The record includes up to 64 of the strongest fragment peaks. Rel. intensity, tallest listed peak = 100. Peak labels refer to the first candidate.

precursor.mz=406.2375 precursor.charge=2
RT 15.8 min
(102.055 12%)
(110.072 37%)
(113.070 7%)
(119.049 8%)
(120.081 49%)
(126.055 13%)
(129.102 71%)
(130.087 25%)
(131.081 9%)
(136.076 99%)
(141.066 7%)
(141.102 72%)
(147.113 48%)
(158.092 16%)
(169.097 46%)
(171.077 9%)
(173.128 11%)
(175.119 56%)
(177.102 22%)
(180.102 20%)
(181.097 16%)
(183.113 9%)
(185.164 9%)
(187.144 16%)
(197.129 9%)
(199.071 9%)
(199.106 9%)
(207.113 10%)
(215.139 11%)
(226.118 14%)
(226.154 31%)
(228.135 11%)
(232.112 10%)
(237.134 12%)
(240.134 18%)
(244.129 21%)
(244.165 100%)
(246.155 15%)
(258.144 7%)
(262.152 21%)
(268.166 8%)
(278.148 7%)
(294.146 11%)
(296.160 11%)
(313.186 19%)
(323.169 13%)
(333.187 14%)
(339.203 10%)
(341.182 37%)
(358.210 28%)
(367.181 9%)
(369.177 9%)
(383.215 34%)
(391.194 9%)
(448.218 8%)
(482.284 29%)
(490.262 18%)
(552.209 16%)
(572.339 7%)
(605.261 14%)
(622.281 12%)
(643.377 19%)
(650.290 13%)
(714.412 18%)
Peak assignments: 147.113 = y(1) +K, 244.165 = y(2) +P, 358.210 = y(3) +N, 572.339 = y(5) +TI, 643.377 = y(6) +A, 714.412 = y(7) +A, 169.097 = b(2) +PA, 240.134 = b(3) +A, 341.182 = b(4) +T, 129.102 = y(1)-18, 130.087 = y(1)-17, 226.154 = y(2)-18, 313.186 = y(6)-18^2+, 323.169 = b(4)-18, 141.102 = a(2), 226.118 = internal AAT-18, 244.129 = internal AAT
Candidate sequences:
1. PAATINPK (high, 99%)
Mods: none
Formula: C36H62N10O11
Calculated mass: 810.4600 Da
Matched intensity: 43%
Cleavages seen: 7 of 7
Species: Drosophila melanogaster

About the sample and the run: Sampled organism(s): Drosophila melanogaster. Sample details: extract: affinity pull-down. The protease used was trypsin. Mass spectrometer Q Exactive, fragmentation HCD.